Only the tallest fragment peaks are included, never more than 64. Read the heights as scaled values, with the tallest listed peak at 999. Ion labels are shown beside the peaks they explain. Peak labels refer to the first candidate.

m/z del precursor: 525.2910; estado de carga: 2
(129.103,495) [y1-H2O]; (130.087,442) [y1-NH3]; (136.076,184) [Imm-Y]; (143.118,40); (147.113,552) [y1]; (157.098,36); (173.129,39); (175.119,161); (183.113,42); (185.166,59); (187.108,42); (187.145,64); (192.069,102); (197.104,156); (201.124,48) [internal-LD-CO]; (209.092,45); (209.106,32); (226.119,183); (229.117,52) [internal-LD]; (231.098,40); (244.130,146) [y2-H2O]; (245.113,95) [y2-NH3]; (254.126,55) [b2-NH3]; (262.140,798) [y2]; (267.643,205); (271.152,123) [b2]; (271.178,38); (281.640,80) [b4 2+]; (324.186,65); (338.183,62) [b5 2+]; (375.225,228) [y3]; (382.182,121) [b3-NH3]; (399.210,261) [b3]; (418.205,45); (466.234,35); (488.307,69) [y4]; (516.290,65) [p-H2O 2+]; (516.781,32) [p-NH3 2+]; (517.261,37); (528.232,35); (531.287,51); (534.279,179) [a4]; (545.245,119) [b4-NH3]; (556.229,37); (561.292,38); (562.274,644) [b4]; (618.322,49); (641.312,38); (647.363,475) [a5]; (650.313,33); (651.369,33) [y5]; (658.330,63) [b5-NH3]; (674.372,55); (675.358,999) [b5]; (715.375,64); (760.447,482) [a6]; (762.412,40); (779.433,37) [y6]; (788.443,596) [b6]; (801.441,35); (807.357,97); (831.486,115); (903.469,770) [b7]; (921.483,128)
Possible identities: {"(+57.02)-GRQYLLDK": "more likely than not, 75%"}

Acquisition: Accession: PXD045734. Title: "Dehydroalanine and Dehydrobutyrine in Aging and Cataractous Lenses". The sample is from Homo sapiens. The sample: material: lens fiber cells; extract: urea-insoluble fraction. Cleaved with trypsin. Note that the data were acquired on Q Exactive with HCD fragmentation.